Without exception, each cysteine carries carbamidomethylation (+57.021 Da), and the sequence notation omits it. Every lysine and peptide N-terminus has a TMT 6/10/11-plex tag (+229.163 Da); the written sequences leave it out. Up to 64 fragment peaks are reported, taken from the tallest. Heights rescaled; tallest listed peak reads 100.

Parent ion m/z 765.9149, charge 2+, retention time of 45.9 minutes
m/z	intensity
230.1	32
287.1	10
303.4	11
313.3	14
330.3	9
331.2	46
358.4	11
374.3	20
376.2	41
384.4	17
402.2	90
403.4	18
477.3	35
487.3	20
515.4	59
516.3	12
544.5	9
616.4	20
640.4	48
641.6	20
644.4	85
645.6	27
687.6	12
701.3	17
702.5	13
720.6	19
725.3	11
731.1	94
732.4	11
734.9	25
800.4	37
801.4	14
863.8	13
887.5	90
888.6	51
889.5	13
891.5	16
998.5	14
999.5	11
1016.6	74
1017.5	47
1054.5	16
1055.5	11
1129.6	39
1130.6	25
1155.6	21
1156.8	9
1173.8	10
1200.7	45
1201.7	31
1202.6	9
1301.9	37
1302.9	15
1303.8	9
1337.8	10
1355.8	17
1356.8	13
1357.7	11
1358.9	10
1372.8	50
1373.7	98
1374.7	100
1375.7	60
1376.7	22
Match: TAIESCYTK
Probability: 99%
Next best: none
Chemical formula: C61[13C]8H113N13[15N]2O21S; Theoretical neutral mass: 1529.8165 Da; Mass error: -0.8 ppm; Matched intensity: 58%; Bonds covered: 8 of 8; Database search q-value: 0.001; Stretches of unproven order: none
Annotated peaks: a1 303.4, b1 331.2, a2 374.3, y1 376.2, b2-H2O 384.4, b2 402.2, b2 M+1 403.4, y2 477.3, a3 487.3, b3 515.4, b3 M+1 516.3, a4 616.4, y3 640.4, y3 M+1 641.6, b4 644.4, b4 M+1 645.6, y4 800.4, y4 M+1 801.4, y5 887.5, y5 M+1 888.6, b6 891.5, y6-H2O 998.5, y6 1016.6, y6 M+1 1017.5, b7 1054.5, b7 M+1 1055.5, y7 1129.6, y7 M+1 1130.6, b8 1155.6, b8 M+1 1156.8, y8 1200.7, y8 M+1 1201.7

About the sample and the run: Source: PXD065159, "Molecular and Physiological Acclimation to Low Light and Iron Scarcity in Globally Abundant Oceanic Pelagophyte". Taxonomy: Pelagomonas calceolata. Cell pellets lysed, proteins reduced, alkylated, trypsin digested, C18 desalted, TMT10plex labelled with pooled reference channels, five sets fractionated by high-pH C18 and analysed on an LTQ Orbitrap Velos. Sample details: strain: CCMP1756; material: cells; medium: Aquil synthetic seawater; mixed conditions: iron replete, deplete and resupply at high and low light, day and night, plus pooled reference; fraction: 10. The digestion used trypsin. MS instrument: LTQ Orbitrap Velos | fragmentation: CID. Expect fragment mass errors of up to 0.5 m/z.